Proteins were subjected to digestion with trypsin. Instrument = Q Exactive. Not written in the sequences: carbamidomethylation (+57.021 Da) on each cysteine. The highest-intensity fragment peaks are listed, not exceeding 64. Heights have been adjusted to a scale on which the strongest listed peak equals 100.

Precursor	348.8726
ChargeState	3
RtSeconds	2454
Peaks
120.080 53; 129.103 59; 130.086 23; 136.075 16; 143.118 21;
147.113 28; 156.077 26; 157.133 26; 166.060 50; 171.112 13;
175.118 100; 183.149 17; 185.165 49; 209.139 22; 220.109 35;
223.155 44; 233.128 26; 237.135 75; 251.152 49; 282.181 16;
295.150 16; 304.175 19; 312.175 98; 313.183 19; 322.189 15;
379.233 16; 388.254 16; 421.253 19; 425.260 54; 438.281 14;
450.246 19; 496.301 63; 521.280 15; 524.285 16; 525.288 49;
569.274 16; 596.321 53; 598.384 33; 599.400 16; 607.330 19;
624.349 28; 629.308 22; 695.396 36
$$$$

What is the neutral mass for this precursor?
The neutral mass is 1043.596 Da, from (m/z − 1.00728) × 3.

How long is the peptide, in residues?
9 residues in total.

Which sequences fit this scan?
VHLAQALHR
Est. probability: 99%
Lower-ranked matches: -

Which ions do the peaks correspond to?
175.118 is y(1)+, 312.175 is y(2)+, 237.135 is b(2)+, 496.301 is y(4)+, 425.260 is y(3)+, 695.396 is y(6)+, 624.349 is y(5)+, 209.139 is a(2)+, 313.183 is int. LAQ, 421.253 is b(4)+, 607.330 is y(5)-NH3+, 304.175 is y(5)-NH3++, 450.246 is int. HLAQ, 295.150 is y(2)-NH3+

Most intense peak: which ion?
m/z 175.118 corresponds to y(1)+, i.e. the last residue (R), charge 1+.

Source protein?
Exportin-2 (Cse1l, A0ABK0L107), residues 926 to 934.

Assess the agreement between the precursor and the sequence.
Taking 348.8736 as the calculated m/z, the error equals -2.7 ppm.